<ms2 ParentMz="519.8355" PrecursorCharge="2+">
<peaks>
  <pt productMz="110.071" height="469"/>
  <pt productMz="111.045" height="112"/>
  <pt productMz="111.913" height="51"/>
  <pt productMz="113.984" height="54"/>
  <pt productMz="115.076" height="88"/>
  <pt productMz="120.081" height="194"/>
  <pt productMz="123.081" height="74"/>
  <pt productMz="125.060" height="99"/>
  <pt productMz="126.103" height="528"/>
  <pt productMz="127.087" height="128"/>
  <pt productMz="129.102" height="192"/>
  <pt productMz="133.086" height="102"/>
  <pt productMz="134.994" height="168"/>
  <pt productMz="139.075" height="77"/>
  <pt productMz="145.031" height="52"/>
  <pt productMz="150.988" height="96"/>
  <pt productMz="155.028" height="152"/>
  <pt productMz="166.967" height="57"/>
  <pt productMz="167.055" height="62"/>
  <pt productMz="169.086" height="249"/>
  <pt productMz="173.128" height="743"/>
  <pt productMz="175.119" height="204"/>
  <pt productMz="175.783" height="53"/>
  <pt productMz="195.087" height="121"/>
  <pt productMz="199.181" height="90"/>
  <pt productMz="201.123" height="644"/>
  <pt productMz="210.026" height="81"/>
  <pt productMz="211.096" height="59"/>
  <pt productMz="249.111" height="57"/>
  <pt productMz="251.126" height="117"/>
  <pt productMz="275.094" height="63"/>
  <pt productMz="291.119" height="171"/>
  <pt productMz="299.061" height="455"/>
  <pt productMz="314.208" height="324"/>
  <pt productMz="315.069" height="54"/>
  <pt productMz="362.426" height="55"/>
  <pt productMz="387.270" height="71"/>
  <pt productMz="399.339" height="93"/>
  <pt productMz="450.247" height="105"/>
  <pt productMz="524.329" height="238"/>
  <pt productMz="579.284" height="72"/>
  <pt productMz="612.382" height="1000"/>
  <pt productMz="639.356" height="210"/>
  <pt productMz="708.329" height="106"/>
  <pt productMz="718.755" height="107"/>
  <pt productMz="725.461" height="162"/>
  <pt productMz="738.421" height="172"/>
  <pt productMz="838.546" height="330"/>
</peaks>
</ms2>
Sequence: TVILPGLVAR (90%)
Mods: none
Chemical formula: C48H87N13O12
Monoisotopic mass: 1037.6597 Da
Error: -3.1 ppm
Matched intensity: 38%
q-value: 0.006
Protein match: Sucrose-phosphate synthase (LOC100828234, I1IMD8)
Protein positions: 1030-1039
Observed mass: 1037.656 Da
Ion assignments: y_1 = 175.119, y_6 = 612.382, y_7 = 725.461, y_8 = 838.546, b_2 = 201.123, b_3 = 314.208, a_2 = 173.128

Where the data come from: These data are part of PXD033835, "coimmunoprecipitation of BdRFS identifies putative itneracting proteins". Material from Brachypodium distachyon was analysed. Experimental condition: material: leaf; health: healthy; extract: co-immunoprecipitation eluate, in-gel trypsin digest. The peptides result from digestion with trypsin. For these measurements the instrument was Q Exactive HF. Fragment m/z values are singly charged equivalents where a charge could be assigned, and as recorded otherwise.